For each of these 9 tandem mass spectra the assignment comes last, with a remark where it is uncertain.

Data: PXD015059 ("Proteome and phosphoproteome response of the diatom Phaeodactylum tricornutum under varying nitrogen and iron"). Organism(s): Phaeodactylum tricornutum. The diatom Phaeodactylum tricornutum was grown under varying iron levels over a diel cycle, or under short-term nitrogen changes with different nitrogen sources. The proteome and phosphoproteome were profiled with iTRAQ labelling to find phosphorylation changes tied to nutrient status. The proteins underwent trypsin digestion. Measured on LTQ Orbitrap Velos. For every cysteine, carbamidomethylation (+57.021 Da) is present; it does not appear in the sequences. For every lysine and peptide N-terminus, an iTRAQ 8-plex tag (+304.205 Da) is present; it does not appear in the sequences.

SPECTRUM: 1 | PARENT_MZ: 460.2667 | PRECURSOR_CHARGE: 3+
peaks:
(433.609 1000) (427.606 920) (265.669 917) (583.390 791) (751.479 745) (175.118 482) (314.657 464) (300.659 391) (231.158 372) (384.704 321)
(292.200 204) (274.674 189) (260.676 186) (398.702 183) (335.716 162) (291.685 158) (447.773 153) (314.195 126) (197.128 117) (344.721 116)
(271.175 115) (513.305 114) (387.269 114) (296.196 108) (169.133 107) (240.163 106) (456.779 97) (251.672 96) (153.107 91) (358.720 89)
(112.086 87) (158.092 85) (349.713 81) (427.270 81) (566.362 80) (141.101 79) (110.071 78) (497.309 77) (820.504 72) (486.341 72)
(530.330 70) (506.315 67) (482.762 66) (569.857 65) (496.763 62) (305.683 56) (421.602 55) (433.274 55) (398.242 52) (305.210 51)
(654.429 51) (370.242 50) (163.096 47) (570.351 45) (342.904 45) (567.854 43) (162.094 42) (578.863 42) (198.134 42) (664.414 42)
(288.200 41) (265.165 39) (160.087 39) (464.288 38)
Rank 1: RS[Phospho]PAPVVLR
Probability: 0.99
Next best: n/a
Formula: C51[13C]7H104N18[15N]O17P
Precursor neutral mass: 1377.778 Da
Stretches of unproven order: none
Fragment assignments: imm(R-NH3) at 112.086; y1-NH3 at 158.092; int PV-CO at 169.133; y1 at 175.118; int PV at 197.128; b1^2 at 231.158; b2-H3PO4^2 at 265.669; y2-NH3 at 271.175; y2 at 288.200; y5^2 at 292.200; int PVV at 296.196; cleaved tag at 305.210; b3-H3PO4^2 at 314.195; b2^2 at 314.657; b4-H3PO4^2 at 349.713; y3-NH3 at 370.242; y3 at 387.269; b5-H3PO4^2 at 398.242; b4^2 at 398.702; precursor-H3PO4^3 at 427.606; b6-H3PO4^2 at 447.773; int PAPVV at 464.288; y4 at 486.341; b6^2 at 496.763; b7-H3PO4^2 at 497.309; b2-H3PO4 at 530.330; y5-NH3 at 566.362; y5 at 583.390; y6 at 654.429; y7 at 751.479; y8-H3PO4 at 820.504

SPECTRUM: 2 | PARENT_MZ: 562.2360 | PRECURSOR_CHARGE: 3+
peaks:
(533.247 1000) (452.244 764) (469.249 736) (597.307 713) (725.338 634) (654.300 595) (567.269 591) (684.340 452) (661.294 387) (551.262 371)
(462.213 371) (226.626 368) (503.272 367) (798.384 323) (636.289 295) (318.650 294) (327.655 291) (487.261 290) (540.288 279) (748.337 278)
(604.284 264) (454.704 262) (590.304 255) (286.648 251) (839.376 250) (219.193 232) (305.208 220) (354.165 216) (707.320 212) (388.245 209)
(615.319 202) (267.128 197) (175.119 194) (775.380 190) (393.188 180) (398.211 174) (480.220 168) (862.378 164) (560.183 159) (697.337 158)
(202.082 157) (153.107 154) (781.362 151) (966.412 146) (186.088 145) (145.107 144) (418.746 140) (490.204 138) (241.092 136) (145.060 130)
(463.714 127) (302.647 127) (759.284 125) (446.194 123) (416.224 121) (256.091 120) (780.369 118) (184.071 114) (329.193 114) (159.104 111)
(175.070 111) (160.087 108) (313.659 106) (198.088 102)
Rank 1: M[Oxidation]DSANSGAAS[Phospho]AM[Oxidation]R
Probability: 0.99
Next best: n/a
Formula: C54[13C]7H106N20[15N]O28PS2
Precursor neutral mass: 1683.686 Da
Stretches of unproven order: G7-A9, A11-M12
Fragment assignments: y1 at 175.119; y5-H3PO4^2 at 267.128; y6-H3PO4^2 at 302.647; cleaved tag at 305.208; y3-CH4SO at 329.193; y3 at 393.188; b1 at 452.244; y4-H3PO4 at 462.213; b2-CH4SO at 503.272; y5-H3PO4 at 533.247; y4 at 560.183; b2 at 567.269; b3-CH4SO at 590.304; y6-H3PO4 at 604.284; b3-H2O at 636.289; b3 at 654.300; b4-H2O at 707.320; b4 at 725.338; y8-H3PO4 at 748.337; y7 at 759.284; b5-CH4SO at 775.380; b5 at 839.376; y9-H3PO4 at 862.378; b7-NH3 at 966.412

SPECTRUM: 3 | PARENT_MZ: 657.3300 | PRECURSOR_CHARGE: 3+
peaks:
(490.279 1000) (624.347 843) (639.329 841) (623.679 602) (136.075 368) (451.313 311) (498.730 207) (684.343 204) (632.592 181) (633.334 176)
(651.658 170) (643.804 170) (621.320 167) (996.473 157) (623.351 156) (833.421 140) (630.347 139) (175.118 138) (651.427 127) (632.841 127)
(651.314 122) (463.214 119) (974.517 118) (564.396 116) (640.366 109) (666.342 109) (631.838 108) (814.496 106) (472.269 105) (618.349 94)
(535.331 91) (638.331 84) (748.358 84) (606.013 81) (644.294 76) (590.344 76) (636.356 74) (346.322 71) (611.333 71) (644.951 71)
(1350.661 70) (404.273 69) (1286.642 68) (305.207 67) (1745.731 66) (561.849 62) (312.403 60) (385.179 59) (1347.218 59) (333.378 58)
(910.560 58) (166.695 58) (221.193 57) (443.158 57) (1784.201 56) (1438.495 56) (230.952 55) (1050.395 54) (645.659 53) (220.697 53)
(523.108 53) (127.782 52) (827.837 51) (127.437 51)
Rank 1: ESM[Oxidation]EQALLDPTYPR
Probability: 0.90
Next best: n/a
Formula: C78[13C]7H136N21[15N]O29S
Precursor neutral mass: 1968.968 Da
Stretches of unproven order: E1-A6, P10-P13
Fragment assignments: imm(Y) at 136.075; y1 at 175.118; y5 at 633.334; precursor-H2O^3 at 651.314; precursor-NH3^3 at 651.658; y6 at 748.358; y8 at 974.517; b6 at 996.473

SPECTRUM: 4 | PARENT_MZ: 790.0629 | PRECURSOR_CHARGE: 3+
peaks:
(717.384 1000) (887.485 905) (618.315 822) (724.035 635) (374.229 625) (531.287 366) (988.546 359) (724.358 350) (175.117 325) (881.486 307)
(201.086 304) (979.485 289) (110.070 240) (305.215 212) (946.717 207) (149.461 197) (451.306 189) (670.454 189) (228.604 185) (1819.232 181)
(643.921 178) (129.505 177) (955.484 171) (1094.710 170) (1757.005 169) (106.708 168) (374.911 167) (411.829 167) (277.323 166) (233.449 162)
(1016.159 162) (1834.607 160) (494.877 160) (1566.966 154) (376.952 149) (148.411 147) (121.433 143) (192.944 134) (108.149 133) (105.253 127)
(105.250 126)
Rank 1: S[Phospho]PPLAEAENSTGIVSPSTAR
Probability: 0.90
Next best: n/a
Formula: C90[13C]7H163N27[15N]O38P
Precursor neutral mass: 2367.167 Da
Stretches of unproven order: S1-E6, A7-S10, G12-I13, P16-A19
Fragment assignments: y1 at 175.117; y5 at 531.287; y6 at 618.315; y7 at 717.384; b6-H3PO4 at 881.486; y9 at 887.485; b6 at 979.485; y10 at 988.546

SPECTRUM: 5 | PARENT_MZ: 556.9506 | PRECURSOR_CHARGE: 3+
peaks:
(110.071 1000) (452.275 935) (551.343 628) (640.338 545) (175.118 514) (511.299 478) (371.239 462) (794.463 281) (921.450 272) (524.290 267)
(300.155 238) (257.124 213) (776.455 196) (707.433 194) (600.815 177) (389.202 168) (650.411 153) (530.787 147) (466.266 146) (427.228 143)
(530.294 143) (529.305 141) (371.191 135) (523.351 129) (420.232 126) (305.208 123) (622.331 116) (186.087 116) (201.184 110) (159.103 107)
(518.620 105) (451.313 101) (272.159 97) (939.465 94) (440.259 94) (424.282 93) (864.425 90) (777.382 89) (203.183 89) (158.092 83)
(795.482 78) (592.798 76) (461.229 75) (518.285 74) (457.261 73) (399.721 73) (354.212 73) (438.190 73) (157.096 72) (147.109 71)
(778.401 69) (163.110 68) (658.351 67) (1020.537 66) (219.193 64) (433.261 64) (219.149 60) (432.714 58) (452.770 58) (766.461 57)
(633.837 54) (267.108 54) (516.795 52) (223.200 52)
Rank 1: FVVGSHEAS[Phospho]PVR
Probability: 0.99
Next best: n/a
Formula: C64[13C]7H114N20[15N]O23P
Precursor neutral mass: 1667.830 Da
Stretches of unproven order: A8-S9, P10-V11
Fragment assignments: imm(H) at 110.071; int VG at 157.096; y1-NH3 at 158.092; y1 at 175.118; int HE at 267.108; cleaved tag at 305.208; y3-NH3 at 354.212; y3 at 371.239; y7-H3PO4^2 at 389.202; a1 at 424.282; y8-H3PO4^2 at 432.714; y7^2 at 438.190; y4-H3PO4 at 440.259; b1 at 452.275; b6-H2O^2 at 457.261; y9-H3PO4^2 at 461.229; b6^2 at 466.266; y5-H3PO4 at 511.299; a2 at 523.351; precursor-H3PO4^3 at 524.290; b7^2 at 530.787; b2 at 551.343; b9-H3PO4^2 at 600.815; y6-H3PO4 at 640.338; b3 at 650.411; b4 at 707.433; b5-H2O at 776.455; y7-H3PO4 at 777.382; b5 at 794.463; y8-H3PO4 at 864.425; y9-H3PO4 at 921.450

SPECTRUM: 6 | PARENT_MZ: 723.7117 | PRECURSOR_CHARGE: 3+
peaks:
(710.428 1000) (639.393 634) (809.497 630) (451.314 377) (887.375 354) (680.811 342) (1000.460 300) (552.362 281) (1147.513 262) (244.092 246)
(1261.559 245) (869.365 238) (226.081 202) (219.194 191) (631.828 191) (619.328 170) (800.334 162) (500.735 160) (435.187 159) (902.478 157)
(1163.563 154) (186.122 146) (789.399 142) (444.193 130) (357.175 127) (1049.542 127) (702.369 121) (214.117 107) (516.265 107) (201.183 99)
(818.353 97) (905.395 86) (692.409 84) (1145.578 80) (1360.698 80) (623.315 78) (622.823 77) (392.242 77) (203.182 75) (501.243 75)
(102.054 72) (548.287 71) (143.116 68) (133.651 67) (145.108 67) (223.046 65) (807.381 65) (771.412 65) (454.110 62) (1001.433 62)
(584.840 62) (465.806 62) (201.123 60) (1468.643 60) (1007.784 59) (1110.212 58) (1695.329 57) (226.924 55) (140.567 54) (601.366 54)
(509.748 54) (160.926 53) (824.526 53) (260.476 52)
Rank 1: SSS[Phospho]ATSLENVVASTK
Probability: 0.55
Next best: SS[Phospho]SATSLENVVASTK [0.40]
Too few site-determining ions to place the modification firmly.
Precursor neutral mass: 2168.113 Da
Fragment assignments for the first candidate: imm(E) at 102.054; int NV-CO at 186.122; int SL at 201.123; int NV at 214.117; int EN-H2O at 226.081; int EN at 244.092; int LEN at 357.175; b1 at 392.242; y1 at 451.314; y2 at 552.362; b4-H3PO4 at 619.328; y3 at 639.393; y4 at 710.428; y5 at 809.497; b5 at 818.353; b6-H2O at 887.375; b7-H2O at 1000.460; b8-H3PO4 at 1049.542; b8 at 1147.513; b9 at 1261.559

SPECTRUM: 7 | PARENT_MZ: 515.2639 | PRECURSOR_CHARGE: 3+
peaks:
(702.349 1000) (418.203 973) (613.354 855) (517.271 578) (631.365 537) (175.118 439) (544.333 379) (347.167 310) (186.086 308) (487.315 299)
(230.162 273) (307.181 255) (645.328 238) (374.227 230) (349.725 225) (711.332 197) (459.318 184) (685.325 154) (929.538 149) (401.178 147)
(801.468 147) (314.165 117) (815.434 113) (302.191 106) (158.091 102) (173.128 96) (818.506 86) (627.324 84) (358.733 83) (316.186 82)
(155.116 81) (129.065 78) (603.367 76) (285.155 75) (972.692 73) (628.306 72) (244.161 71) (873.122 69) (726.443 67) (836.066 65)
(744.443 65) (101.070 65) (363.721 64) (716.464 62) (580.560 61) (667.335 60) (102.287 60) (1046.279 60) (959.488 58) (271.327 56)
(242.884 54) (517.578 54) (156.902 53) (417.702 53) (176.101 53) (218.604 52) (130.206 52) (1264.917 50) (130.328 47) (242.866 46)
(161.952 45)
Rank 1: S[Phospho]IGSIGQVAGDR
Probability: 0.99
Next best: n/a
Formula: C54[13C]7H107N19[15N]O24P
Precursor neutral mass: 1542.770 Da
Stretches of unproven order: S1-I2, G3-S4, G10-D11
Fragment assignments: imm(Q) at 101.070; int AG at 129.065; y1-NH3 at 158.091; y1 at 175.118; int GQ at 186.086; int GQV at 285.155; y6-H2O^2 at 314.165; y3 at 347.167; y4-NH3 at 401.178; y4 at 418.203; b2-H3PO4 at 487.315; y5 at 517.271; b3-H3PO4 at 544.333; y6-H2O at 627.324; y6-NH3 at 628.306; b4-H3PO4 at 631.365; y6 at 645.328; y7-NH3 at 685.325; y7 at 702.349; b4-H2O at 711.332; b6-H3PO4 at 801.468; y8 at 815.434; b7-H3PO4 at 929.538; y10 at 959.488

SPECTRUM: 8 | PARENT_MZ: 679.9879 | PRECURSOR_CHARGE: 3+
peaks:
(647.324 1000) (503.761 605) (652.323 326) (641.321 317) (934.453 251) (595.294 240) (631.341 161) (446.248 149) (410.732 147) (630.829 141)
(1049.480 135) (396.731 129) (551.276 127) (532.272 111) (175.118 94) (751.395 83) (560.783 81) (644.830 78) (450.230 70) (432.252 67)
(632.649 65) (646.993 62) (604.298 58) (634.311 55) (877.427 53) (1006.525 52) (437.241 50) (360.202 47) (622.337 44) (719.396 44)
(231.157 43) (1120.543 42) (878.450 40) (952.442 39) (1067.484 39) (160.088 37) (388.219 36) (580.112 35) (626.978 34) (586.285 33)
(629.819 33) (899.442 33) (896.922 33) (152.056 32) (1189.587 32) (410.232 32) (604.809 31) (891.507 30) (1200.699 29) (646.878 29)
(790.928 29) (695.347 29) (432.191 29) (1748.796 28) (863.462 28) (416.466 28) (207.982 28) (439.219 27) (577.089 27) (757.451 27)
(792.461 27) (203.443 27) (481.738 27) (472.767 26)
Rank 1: RGSNTADGGS[Phospho]VTTTSSR
Probability: 0.99
Next best: n/a
Formula: C69[13C]7H133N27[15N]O35P
Precursor neutral mass: 2036.942 Da
Stretches of unproven order: G2-N4, T14-S16
Fragment assignments: y1 at 175.118; b1^2 at 231.157; b4^2 at 360.202; b5^2 at 410.732; b6-H2O^2 at 437.241; y9-H3PO4^2 at 439.219; b6^2 at 446.248; y4 at 450.230; b7^2 at 503.761; b8^2 at 532.272; y5 at 551.276; b9^2 at 560.783; b10-H3PO4^2 at 595.294; y6-H2O at 634.311; b11-H3PO4^2 at 644.830; precursor-H3PO4^3 at 647.324; y6 at 652.323; b12-H3PO4^2 at 695.347; b4 at 719.396; y7 at 751.395; y9-H3PO4 at 877.427; b6 at 891.507; y10-H3PO4 at 934.453; b7 at 1006.525; y11-H3PO4 at 1049.480; b9 at 1120.543; b10-H3PO4 at 1189.587

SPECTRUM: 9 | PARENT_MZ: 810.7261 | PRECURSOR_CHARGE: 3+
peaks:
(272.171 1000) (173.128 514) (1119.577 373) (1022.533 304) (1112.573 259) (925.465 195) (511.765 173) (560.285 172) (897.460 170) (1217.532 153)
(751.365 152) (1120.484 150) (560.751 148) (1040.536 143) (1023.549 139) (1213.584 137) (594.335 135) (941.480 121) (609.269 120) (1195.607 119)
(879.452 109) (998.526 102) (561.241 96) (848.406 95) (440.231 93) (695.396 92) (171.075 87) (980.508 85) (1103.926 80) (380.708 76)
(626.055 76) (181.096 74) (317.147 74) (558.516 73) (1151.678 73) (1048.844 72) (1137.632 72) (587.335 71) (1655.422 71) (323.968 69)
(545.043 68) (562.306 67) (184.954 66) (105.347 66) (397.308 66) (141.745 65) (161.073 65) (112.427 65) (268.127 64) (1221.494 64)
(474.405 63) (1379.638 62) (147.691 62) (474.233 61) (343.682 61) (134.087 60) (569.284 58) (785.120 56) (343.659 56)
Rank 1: STTTTTTNTPPPSVTEGT[Phospho]PR
Probability: 0.65
Next best: STTTTTTNTPPPS[Phospho]VTEGTPR [0.15]; STTTTTTNTPPPSVT[Phospho]EGTPR [0.10]
Too few site-determining ions to place the modification firmly.
Precursor neutral mass: 2429.156 Da
Fragment assignments for the first candidate: y2 at 272.171; y10-H3PO4^2 at 511.765; y11-H3PO4^2 at 560.285; y10^2 at 560.751; b3 at 594.335; y11^2 at 609.269; b4 at 695.396; b6-H2O at 879.452; b6 at 897.460; y9-H3PO4 at 925.465; b7-H2O at 980.508; b7 at 998.526; y10-H3PO4 at 1022.533; b8 at 1112.573; y11-H3PO4 at 1119.577; y10 at 1120.484; b9-H2O at 1195.607; y11 at 1217.532